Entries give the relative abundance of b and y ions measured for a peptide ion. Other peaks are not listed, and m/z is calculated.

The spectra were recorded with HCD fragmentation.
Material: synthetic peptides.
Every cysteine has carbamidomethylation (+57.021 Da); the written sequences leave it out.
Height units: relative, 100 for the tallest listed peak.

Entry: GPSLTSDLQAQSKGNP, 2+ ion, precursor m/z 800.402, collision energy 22
* 116.0706 -> 7 <y1>
* 155.0815 -> 1 <b2>
* 230.1135 -> 3 <y2>
* 242.1135 -> 2 <b3>
* 287.1350 -> 2 <y3>
* 355.1976 -> 3 <b4>
* 415.2299 -> 4 <y4>
* 456.2453 -> 3 <b5>
* 502.2620 -> 7 <y5>
* 543.2773 -> 2 <b6>
* 630.3206 -> 4 <y6>
* 657.3384 -> 1 <b13²⁺>
* 658.3043 -> 3 <b7>
* 679.8492 -> 1 <y13²⁺>
* 685.8492 -> 4 <b14²⁺>
* 701.3577 -> 8 <y7>
* 723.3652 -> 2 <y14²⁺>
* 742.8706 -> 100 <b15²⁺>
* 771.3883 -> 4 <b8>
* 771.8915 -> 1 <y15²⁺>
* 829.4163 -> 5 <y8>
* 899.4469 -> 5 <b9>
* 942.5003 -> 4 <y9>
* 970.4840 -> 3 <b10>
* 1057.5272 -> 3 <y10>
* 1098.5426 -> 5 <b11>
* 1144.5593 -> 7 <y11>
* 1185.5746 -> 2 <b12>
* 1245.6069 -> 6 <y12>
* 1313.6696 -> 2 <b13>
* 1370.6910 -> 3 <b14>
* 1484.7340 -> 2 <b15>

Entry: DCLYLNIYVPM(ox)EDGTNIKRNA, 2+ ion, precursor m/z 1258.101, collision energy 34
* 276.0649 -> 100 <b2>
* 360.1990 -> 8 <y3>
* 389.1489 -> 98 <b3>
* 488.2939 -> 5 <y4>
* 552.2123 -> 28 <b4>
* 601.3780 -> 3 <y5>
* 665.2963 -> 10 <b5>
* 715.4210 -> 5 <y6>
* 779.3392 -> 5 <b6>
* 873.4901 -> 51 <y8>
* 892.4233 -> 8 <b7>
* 988.5170 -> 7 <y9>
* 1117.5596 -> 3 <y10>

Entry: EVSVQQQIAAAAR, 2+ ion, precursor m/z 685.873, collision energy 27
* 175.1190 -> 15 <y1>
* 229.1183 -> 35 <b2>
* 246.1561 -> 28 <y2>
* 316.1503 -> 30 <b3>
* 317.1932 -> 43 <y3>
* 350.7086 -> 1 <y7²⁺>
* 388.2303 -> 51 <y4>
* 414.7379 -> 3 <y8²⁺>
* 415.2187 -> 10 <b4>
* 459.2674 -> 96 <y5>
* 478.7672 -> 36 <y9²⁺>
* 528.3015 -> 12 <y10²⁺>
* 543.2773 -> 9 <b5>
* 571.8174 -> 19 <y11²⁺>
* 572.3515 -> 57 <y6>
* 621.3517 -> 3 <y12²⁺>
* 671.3359 -> 6 <b6>
* 700.4100 -> 67 <y7>
* 799.3945 -> 5 <b7>
* 828.4686 -> 91 <y8>
* 912.4785 -> 4 <b8>
* 956.5272 -> 100 <y9>
* 983.5156 -> 2 <b9>
* 1054.5527 -> 1 <b10>
* 1055.5956 -> 16 <y10>
* 1125.5898 -> 4 <b11>
* 1142.6277 -> 35 <y11>
* 1196.6270 -> 1 <b12>

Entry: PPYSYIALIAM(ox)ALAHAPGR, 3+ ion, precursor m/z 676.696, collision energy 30
* 175.1190 -> 16 <y1>
* 269.1483 -> 41 <y5²⁺>
* 304.6668 -> 23 <y6²⁺>
* 329.1932 -> 71 <y3>
* 358.1761 -> 10 <b3>
* 361.2088 -> 9 <y7²⁺>
* 396.7274 -> 17 <y8²⁺>
* 400.2303 -> 63 <y4>
* 470.2451 -> 21 <y9²⁺>
* 505.7636 -> 31 <y10²⁺>
* 537.2892 -> 100 <y5>
* 562.3057 -> 8 <y11²⁺>
* 608.3263 -> 91 <y6>
* 654.3663 -> 27 <y13²⁺>
* 710.9083 -> 15 <y14²⁺>
* 721.4104 -> 48 <y7>
* 792.4399 -> 79 <y15²⁺>
* 814.9289 -> 17 <b15²⁺>
* 835.9560 -> 34 <y16²⁺>
* 850.4474 -> 10 <b16²⁺>
* 905.4767 -> 93 <b8>
* 917.4876 -> 16 <y17²⁺>
* 939.4829 -> 19 <y9>
* 966.0140 -> 23 <y18²⁺>
* 1010.5200 -> 29 <y10>
* 1018.5608 -> 35 <b9>
* 1089.5979 -> 18 <b10>
* 1123.6041 -> 16 <y11>
* 1307.6704 -> 6 <b12>

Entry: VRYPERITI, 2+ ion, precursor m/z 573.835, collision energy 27
* 132.1019 -> 15 <y1>
* 233.1496 -> 31 <y2>
* 256.1768 -> 39 <b2>
* 401.2219 -> 47 <b6²⁺>
* 419.2401 -> 13 <b3>
* 446.2504 -> 17 <y7²⁺>
* 457.7640 -> 18 <b7²⁺>
* 502.3347 -> 26 <y4>
* 508.2878 -> 31 <b8²⁺>
* 645.3355 -> 23 <b5>
* 728.4301 -> 67 <y6>
* 891.4935 -> 100 <y7>

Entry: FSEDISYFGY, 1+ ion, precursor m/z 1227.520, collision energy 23
* 182.0812 -> 1 <y1>
* 235.1077 -> 1 <b2>
* 239.1026 -> 1 <y2>
* 364.1503 -> 2 <b3>
* 386.1711 -> 20 <y3>
* 479.1772 -> 27 <b4>
* 549.2344 -> 14 <y4>
* 592.2613 -> 44 <b5>
* 636.2664 -> 41 <y5>
* 679.2933 -> 32 <b6>
* 749.3505 -> 12 <y6>
* 842.3567 -> 76 <b7>
* 864.3774 -> 6 <y7>
* 989.4251 -> 100 <b8>
* 993.4200 -> 7 <y8>
* 1046.4465 -> 37 <b9>
* 1080.4520 -> 2 <y9>

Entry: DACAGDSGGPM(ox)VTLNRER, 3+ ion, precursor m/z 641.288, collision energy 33
* 175.1190 -> 12 <y1>
* 187.0713 -> 21 <b2>
* 304.1616 -> 1 <y2>
* 347.1020 -> 35 <b3>
* 394.7223 -> 1 <y6²⁺>
* 418.1391 -> 4 <b4>
* 444.2565 -> 1 <y7²⁺>
* 475.1606 -> 1 <b5>
* 566.3006 -> 4 <y9²⁺>
* 574.3056 -> 1 <y4>
* 594.8113 -> 6 <y10²⁺>
* 623.3221 -> 19 <y11²⁺>
* 666.8381 -> 61 <y12²⁺>
* 724.3516 -> 19 <y13²⁺>
* 752.8622 -> 100 <y14²⁺>
* 788.3808 -> 68 <y15²⁺>
* 868.3962 -> 12 <y16²⁺>

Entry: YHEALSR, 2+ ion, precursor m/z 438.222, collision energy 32
* 175.1190 -> 31 <y1>
* 301.1295 -> 42 <b2>
* 356.6905 -> 99 <y6²⁺>
* 430.1721 -> 9 <b3>
* 446.2722 -> 26 <y4>
* 575.3148 -> 100 <y5>